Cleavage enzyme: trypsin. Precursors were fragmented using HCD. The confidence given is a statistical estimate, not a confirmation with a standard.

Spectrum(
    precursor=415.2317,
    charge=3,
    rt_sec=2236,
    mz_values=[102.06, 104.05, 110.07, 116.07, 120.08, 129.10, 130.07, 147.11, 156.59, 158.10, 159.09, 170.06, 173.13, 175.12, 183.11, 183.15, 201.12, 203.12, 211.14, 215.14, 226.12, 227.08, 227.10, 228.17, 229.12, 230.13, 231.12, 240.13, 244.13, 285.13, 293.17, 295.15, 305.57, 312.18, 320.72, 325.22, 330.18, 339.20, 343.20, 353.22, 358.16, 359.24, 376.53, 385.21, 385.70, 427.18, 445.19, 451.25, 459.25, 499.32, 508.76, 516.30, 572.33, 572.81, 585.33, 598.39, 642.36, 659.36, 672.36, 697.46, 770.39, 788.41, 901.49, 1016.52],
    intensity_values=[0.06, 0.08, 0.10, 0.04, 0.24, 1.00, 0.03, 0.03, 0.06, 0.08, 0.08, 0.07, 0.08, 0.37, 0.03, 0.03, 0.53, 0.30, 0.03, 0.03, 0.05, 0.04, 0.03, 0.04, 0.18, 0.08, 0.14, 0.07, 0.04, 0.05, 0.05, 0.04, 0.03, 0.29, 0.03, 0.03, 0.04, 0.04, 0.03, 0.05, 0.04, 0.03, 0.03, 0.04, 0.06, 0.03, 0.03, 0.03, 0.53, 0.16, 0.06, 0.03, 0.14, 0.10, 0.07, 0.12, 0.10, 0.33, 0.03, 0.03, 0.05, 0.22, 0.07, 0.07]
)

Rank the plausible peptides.
VKDLESLFHR
Conf.: 99%
Competing matches: none found

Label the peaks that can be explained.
[(175.12, "y1"), (312.18, "y2"), (156.59, "y2++"), (459.25, "y3"), (230.13, "y3++"), (572.33, "y4"), (659.36, "y5"), (330.18, "y5++"), (788.41, "y6"), (901.49, "y7"), (451.25, "y7++"), (1016.52, "y8"), (508.76, "y8++"), (572.81, "y9++"), (228.17, "b2"), (343.20, "b3"), (672.36, "b6"), (295.15, "y2-NH3"), (770.39, "y6-H2O"), (385.70, "y6-H2O++"), (211.14, "b2-NH3"), (173.13, "internal SL-CO"), (183.11, "internal SL-H2O"), (201.12, "internal SL"), (229.12, "internal DL"), (244.13, "internal KD"), (285.13, "internal FH"), (358.16, "internal DLE"), (445.19, "internal DLES"), (102.06, "E immonium"), (110.07, "H immonium"), (120.08, "F immonium")]

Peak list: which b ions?
b2, b3 and b6.

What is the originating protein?
Lamin-B2 (Lmnb2, P21619), residues 127 to 136.